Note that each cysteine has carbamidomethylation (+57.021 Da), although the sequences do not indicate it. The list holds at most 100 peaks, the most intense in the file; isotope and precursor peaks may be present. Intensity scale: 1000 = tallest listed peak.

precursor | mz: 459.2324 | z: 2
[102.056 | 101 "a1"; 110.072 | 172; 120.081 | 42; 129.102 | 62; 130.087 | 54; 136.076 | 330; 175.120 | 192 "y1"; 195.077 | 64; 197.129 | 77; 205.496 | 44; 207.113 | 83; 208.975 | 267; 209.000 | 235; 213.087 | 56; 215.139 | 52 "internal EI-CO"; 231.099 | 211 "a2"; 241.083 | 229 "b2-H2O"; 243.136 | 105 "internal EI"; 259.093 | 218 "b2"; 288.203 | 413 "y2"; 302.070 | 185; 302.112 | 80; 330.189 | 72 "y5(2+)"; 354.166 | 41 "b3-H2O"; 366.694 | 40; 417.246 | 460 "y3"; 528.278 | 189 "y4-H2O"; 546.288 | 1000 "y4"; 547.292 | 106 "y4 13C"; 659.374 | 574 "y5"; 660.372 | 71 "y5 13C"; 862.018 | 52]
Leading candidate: EEIEELR
P(correct): 0.45
Other candidates: EELEELR (prob. 0.45)
Measured neutral mass: 916.450 Da

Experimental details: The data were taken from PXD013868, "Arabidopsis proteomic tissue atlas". Sample from Arabidopsis thaliana. Cleavage enzyme: trypsin. Spectra were recorded on Q Exactive HF using HCD fragmentation.